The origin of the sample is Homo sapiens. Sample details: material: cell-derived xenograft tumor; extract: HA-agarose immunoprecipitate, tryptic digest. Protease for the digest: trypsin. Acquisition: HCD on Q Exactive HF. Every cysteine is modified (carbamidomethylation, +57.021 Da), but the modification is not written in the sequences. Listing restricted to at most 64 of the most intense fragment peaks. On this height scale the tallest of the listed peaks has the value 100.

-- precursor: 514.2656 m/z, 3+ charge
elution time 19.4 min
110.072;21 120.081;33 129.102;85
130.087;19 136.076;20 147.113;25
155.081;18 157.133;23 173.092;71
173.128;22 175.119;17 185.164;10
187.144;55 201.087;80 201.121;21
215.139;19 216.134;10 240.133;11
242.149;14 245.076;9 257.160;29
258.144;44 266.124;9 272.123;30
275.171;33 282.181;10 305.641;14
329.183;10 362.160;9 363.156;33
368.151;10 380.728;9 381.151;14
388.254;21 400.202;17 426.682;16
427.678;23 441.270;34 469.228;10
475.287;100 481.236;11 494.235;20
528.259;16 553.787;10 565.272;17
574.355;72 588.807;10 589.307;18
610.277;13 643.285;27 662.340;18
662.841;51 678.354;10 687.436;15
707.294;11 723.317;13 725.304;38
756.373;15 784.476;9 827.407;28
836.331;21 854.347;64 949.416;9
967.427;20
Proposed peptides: no confident match
Precursor neutral mass: 1539.775 Da